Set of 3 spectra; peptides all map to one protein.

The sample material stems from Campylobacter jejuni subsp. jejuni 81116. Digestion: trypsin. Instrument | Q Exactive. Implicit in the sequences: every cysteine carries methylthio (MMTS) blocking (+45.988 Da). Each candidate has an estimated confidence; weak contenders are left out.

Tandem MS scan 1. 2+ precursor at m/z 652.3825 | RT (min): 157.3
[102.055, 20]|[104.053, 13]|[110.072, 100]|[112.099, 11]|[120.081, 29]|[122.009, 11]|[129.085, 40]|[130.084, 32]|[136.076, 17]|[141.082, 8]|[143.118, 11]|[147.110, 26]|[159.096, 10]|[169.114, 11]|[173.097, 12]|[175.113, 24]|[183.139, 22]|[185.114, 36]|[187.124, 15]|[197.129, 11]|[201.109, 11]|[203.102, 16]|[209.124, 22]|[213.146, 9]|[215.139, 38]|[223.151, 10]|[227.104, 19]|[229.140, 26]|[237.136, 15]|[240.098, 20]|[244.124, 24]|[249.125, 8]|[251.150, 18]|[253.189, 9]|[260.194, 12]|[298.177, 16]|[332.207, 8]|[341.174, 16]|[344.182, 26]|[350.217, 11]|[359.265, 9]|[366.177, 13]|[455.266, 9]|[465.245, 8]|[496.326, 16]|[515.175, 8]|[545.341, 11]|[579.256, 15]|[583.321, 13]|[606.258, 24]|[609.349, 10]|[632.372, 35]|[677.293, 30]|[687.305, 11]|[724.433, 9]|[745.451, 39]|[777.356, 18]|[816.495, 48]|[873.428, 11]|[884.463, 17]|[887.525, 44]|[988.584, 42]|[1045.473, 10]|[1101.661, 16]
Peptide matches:
1. TTLTAAISAVLSR [0.99]
Ion assignments: 203.102 [b2] | 298.177 [b3-H2O] | 545.341 [y5] | 632.372 [y6] | 745.451 [y7] | 816.495 [y8] | 887.525 [y9] | 988.584 [y10] | 1101.661 [y11]

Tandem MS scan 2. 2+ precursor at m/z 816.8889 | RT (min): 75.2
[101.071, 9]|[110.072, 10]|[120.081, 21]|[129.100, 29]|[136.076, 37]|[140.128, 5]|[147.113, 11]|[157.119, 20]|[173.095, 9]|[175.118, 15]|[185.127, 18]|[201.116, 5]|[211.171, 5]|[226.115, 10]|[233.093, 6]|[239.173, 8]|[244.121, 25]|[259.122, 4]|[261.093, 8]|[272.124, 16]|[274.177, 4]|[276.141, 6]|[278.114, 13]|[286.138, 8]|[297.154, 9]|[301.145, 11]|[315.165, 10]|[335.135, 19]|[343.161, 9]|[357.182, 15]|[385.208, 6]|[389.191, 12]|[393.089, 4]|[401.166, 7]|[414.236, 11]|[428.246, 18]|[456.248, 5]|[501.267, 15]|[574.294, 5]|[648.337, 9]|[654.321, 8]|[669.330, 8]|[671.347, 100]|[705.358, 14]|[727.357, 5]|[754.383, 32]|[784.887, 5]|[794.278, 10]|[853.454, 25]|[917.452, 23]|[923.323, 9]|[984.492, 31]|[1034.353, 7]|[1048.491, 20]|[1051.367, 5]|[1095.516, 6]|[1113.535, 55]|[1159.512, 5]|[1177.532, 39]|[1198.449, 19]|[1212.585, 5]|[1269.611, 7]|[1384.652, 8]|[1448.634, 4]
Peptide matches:
1. LADGVEMVM(+15.99)PGENVR [0.98]
Ion assignments: 175.118 [y1] | 185.127 [b2] | 272.124 [int(DGV)] | 286.138 [int(GVE)] | 343.161 [int(ENV)] | 357.182 [b4] | 401.166 [int(DGVE)] | 428.246 [a5] | 456.248 [b5] | 574.294 [y5] | 654.321 [y6-NH3] | 671.347 [y6] | 754.383 [y7-CH4SO] | 784.887 [prec-CH4SO²⁺] | 853.454 [y8-CH4SO] | 917.452 [y8] | 984.492 [y9-CH4SO] | 1048.491 [y9] | 1113.535 [y10-CH4SO] | 1159.512 [y10-H2O] | 1177.532 [y10] | 1384.652 [y13-CH4SO] | 1448.634 [y13]

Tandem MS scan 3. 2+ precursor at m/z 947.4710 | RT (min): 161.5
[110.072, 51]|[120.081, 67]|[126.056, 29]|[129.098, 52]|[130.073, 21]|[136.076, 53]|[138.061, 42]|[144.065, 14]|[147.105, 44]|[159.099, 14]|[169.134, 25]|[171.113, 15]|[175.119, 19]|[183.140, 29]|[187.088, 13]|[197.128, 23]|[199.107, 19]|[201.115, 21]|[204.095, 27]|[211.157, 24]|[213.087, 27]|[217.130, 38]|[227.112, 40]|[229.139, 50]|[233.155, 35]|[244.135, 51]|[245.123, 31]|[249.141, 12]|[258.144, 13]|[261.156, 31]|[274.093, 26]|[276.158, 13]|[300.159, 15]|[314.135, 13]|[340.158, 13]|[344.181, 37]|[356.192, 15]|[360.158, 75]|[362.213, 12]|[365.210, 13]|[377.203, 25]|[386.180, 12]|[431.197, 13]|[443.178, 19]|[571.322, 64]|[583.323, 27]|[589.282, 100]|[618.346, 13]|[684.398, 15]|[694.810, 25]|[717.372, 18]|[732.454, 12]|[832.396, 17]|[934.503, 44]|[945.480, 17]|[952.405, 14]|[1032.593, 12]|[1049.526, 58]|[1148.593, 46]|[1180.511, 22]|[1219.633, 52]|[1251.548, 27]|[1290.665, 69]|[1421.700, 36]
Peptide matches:
1. IMDLMAAVDSYIPTPTR [0.99]
Ion assignments: 136.076 [imm(Y)] | 175.119 [y1] | 356.192 [y3-NH3] | 360.158 [b3] | 431.197 [int(DLMA)] | 571.322 [y5] | 684.398 [y6] | 934.503 [y8] | 1049.526 [y9] | 1148.593 [y10] | 1219.633 [y11] | 1290.665 [y12] | 1421.700 [y13]

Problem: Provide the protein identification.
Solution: Elongation factor Tu (tuf, A8FKQ5).

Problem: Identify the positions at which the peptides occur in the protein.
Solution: TTLTAAISAVLSR (26-38), IMDLMAAVDSYIPTPTR (194-210), LADGVEMVMPGENVR (349-363).

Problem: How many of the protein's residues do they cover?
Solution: Residues covered: 45; residues in the protein: 399; coverage: 11%.